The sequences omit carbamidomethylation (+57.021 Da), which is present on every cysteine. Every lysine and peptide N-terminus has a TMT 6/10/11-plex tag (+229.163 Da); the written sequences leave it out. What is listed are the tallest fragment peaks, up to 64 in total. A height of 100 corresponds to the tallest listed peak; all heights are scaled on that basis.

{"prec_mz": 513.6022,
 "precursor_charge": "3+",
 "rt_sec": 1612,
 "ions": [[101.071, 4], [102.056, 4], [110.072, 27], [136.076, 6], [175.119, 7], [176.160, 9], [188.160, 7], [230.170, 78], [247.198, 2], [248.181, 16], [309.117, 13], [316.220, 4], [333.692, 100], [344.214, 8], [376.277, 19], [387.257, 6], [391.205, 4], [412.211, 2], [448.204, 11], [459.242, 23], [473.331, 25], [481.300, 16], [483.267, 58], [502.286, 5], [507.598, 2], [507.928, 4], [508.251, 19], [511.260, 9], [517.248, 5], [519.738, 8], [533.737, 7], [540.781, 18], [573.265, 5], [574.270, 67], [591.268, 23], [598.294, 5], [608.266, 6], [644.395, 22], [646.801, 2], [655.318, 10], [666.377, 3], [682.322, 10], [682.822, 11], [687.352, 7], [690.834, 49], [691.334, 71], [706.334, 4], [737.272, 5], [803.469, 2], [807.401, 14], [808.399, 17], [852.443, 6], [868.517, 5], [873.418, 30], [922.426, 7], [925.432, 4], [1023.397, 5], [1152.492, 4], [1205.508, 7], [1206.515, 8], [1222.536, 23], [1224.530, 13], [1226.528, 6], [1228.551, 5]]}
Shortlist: no reliable match
Precursor neutral mass: 1537.785 Da

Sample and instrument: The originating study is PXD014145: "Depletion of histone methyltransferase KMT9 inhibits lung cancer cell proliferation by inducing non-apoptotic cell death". The sample originates from Homo sapiens. For digestion, trypsin was used. The peptide ions were fragmented by HCD; the mass spectrometer was Q Exactive.